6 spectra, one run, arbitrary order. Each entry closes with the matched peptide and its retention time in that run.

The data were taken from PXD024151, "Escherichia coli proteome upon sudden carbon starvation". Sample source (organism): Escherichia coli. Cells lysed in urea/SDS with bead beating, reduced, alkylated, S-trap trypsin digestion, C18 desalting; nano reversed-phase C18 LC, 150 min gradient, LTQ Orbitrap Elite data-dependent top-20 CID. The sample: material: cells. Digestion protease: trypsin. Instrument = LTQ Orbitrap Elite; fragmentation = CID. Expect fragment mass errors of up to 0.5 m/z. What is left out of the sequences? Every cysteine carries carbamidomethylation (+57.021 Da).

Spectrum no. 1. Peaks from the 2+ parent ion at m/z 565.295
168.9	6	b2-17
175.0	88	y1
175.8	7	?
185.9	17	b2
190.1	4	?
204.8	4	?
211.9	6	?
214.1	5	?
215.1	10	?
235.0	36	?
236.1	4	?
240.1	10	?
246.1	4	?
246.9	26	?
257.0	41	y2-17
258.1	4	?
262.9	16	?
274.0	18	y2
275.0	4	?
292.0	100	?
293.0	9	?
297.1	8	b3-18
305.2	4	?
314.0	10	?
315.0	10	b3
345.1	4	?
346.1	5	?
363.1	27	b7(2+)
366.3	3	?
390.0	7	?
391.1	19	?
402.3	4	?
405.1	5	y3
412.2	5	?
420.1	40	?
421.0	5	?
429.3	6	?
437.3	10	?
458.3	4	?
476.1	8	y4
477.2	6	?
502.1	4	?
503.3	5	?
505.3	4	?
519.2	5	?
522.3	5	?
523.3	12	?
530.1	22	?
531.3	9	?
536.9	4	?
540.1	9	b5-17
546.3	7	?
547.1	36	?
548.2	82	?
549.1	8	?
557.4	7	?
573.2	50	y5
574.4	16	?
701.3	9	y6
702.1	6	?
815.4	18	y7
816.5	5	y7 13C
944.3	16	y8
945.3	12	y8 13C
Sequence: GKENQPAMVR
Confidence: confident, 99%
Recorded at 15.7 min

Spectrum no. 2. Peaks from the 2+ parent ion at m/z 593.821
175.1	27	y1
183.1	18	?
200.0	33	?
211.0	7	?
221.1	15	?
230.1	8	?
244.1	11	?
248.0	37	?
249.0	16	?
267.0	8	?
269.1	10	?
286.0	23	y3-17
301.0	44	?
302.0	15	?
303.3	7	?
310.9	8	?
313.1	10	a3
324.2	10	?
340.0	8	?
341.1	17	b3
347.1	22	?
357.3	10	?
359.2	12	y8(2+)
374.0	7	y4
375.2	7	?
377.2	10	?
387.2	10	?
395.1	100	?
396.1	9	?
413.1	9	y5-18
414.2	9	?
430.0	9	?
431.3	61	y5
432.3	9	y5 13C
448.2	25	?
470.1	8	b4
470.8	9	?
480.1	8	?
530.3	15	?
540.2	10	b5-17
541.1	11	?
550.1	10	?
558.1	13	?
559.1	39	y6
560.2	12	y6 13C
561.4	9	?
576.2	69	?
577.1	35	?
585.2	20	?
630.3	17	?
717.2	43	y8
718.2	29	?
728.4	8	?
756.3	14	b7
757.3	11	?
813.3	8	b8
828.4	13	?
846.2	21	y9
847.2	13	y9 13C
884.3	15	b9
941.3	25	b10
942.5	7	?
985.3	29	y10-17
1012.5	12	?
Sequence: AIRESAQGAGAR
Confidence: confident, 99%
Recorded at 11.3 min

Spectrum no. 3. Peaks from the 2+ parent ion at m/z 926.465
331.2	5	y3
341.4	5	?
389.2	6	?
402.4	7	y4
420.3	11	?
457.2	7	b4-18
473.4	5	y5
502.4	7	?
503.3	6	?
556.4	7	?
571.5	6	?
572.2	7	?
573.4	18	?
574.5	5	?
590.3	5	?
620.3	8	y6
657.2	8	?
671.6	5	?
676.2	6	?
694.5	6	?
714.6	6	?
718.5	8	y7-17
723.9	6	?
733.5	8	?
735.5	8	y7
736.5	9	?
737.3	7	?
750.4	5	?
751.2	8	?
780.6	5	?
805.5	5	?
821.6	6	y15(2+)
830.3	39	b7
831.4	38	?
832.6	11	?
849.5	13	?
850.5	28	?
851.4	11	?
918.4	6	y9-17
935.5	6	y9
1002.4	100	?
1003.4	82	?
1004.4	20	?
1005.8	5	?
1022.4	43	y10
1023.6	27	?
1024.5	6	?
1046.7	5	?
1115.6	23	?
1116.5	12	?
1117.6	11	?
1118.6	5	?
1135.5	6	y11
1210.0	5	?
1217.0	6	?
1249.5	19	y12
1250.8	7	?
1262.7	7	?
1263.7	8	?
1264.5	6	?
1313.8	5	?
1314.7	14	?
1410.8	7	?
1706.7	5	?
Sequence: [Gln->pyro-Glu]-QVTYQNLSEADFAAALK
Confidence: confident, 99%
Recorded at 138.3 min

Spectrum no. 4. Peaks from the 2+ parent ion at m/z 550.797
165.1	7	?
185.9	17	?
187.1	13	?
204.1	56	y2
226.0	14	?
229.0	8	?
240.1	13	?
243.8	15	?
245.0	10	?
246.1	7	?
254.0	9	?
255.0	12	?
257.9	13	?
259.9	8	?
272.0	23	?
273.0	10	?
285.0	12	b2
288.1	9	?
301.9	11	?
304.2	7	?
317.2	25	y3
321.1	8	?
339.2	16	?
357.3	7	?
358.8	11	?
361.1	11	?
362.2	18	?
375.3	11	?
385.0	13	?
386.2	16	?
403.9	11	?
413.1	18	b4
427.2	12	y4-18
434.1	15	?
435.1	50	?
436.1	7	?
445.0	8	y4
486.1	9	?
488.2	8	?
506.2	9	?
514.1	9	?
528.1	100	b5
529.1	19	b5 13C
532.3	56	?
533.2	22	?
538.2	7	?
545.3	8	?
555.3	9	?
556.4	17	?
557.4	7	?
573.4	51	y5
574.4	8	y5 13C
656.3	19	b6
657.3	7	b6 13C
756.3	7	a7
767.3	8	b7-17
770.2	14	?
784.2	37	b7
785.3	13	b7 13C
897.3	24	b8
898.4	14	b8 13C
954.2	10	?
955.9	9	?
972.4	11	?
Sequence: RQGADQQLGK
Confidence: confident, 99%
Recorded at 9.4 min

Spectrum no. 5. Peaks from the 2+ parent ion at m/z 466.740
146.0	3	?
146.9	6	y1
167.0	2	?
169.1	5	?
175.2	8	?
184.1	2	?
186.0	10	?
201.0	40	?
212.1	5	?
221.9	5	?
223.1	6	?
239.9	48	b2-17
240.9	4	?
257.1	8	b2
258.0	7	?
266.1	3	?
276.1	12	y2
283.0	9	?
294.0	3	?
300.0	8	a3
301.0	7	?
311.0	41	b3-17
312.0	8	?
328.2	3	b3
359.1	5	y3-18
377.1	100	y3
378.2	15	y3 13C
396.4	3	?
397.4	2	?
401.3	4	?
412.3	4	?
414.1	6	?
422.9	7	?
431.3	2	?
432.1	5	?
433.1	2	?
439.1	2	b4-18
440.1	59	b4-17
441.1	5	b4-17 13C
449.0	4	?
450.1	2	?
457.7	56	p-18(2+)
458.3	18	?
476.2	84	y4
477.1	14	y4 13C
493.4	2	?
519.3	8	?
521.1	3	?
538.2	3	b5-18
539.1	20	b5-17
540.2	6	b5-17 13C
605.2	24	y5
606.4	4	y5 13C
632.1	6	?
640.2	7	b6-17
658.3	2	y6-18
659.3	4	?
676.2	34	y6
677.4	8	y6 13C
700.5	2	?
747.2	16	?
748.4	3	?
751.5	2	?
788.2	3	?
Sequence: QQAEVTEK
Confidence: confident, 99%
Recorded at 10.0 min

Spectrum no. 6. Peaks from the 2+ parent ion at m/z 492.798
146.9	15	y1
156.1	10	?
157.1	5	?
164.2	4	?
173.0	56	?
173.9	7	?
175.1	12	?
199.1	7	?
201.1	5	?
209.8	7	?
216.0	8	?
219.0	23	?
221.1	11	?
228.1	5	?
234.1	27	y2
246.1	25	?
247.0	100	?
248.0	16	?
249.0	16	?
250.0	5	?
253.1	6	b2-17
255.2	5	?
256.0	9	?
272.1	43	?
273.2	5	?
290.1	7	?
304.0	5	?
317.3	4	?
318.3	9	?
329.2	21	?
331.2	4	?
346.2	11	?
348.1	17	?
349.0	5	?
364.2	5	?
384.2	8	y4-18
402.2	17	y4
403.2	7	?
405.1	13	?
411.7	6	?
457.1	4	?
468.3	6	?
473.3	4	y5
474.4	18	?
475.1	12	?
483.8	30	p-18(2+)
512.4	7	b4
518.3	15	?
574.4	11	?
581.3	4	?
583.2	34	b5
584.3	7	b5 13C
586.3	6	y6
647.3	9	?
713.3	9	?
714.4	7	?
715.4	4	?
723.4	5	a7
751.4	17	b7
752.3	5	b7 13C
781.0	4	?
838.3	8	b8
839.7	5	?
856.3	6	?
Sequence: LRELAPASK
Confidence: confident, 99%
Recorded at 20.8 min